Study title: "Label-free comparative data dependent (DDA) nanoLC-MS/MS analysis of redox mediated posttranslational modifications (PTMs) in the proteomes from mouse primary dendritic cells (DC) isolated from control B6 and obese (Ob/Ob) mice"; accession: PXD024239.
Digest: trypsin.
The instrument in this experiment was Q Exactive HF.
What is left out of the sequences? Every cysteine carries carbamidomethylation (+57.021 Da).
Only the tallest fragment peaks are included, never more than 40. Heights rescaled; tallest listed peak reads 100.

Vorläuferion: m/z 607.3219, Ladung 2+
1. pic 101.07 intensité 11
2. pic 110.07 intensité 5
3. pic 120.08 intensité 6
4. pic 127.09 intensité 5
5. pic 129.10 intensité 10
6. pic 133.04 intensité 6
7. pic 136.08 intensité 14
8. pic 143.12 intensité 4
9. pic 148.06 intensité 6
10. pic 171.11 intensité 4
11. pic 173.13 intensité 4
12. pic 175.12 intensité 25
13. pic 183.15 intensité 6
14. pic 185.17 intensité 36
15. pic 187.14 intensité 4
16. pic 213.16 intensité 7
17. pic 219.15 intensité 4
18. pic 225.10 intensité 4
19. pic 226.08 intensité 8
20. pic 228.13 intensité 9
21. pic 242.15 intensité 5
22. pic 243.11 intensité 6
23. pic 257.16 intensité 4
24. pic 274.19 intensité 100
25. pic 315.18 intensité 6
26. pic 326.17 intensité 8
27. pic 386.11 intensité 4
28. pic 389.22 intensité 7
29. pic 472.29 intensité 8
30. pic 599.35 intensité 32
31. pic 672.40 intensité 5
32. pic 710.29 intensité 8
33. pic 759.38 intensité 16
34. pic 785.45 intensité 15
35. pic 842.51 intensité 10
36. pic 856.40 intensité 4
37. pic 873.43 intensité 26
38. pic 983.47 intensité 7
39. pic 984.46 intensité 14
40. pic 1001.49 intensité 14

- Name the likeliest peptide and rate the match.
  VIQNCPIDVR
P(correct): 99%

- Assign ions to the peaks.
  175.12 = y1, 274.19 = y2, 389.22 = y3, 599.35 = y5, 759.38 = y6, 873.43 = y7, 1001.49 = y8, 213.16 = b2, 257.16 = y2-NH3, 856.40 = y7-NH3, 983.47 = y8-H2O, 984.46 = y8-NH3, 185.17 = a2, 242.15 = internal-IQ, 243.11 = internal-QN, 326.17 = internal-PID, 101.07 = imm. Q, 133.04 = imm. C(cam)

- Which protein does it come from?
  Actin-related protein 3 (Actr3, Q99JY9), residues 303 to 312.

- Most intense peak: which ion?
  Peak m/z 274.19 -> y2: the last 2 residues (VR), charge 1+.